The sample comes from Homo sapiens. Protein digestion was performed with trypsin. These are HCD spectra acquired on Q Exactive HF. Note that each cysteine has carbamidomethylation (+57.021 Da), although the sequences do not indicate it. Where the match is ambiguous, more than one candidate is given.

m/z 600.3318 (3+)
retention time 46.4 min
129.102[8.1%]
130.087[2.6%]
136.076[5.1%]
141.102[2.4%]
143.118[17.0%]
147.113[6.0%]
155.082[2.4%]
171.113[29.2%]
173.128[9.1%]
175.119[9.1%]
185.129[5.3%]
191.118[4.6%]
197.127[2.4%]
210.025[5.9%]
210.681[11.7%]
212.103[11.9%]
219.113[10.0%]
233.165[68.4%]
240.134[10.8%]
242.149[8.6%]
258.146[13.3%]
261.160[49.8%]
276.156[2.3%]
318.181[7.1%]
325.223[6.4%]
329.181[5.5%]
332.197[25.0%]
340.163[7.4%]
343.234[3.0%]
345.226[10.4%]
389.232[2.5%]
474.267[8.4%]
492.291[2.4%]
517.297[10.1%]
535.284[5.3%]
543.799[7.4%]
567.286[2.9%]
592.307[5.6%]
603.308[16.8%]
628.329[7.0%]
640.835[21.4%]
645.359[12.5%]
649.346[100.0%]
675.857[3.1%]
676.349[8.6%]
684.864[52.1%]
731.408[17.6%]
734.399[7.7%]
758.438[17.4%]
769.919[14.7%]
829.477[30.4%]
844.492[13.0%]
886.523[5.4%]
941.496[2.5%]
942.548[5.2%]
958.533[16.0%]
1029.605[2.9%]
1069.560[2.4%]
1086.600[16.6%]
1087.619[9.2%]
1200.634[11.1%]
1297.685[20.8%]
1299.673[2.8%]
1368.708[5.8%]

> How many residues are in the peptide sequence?
16 residues.

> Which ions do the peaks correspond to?
175.12 y1, 345.23 y3, 474.27 y4, 603.31 y5, 731.41 y6, 844.49 y7, 958.53 y8, 1086.60 y9, 543.80 y9^2, 1200.63 y10, 1297.69 y11, 649.35 y11^2, 684.86 y12^2, 734.40 y13^2, 769.92 y14^2, 261.16 b2, 332.20 b3, 1069.56 y9-17, 535.28 y9-17^2, 592.31 y10-17^2, 640.84 y11-17^2, 675.86 y12-18^2, 676.35 y12-17^2, 233.17 a2, 143.12 internal AV-28, 171.11 internal AV, 191.12 internal FA-28, 212.10 internal PN, 219.11 internal FA, 240.13 internal KE-18, 242.15 internal AVA, 258.15 internal KE, 318.18 internal FAV, 340.16 internal PNQ, 567.29 internal PNQNL

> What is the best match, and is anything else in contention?
1) LFAVAPNQNLKEQ[Deamidated]GLR [98%]

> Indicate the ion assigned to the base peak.
At m/z 649.346 the ion is y11^2, which denotes the last 11 residues (PNQNLKEQGLR), charge 2+.

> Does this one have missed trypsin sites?
1, namely after K11.

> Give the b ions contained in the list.
b2 and b3.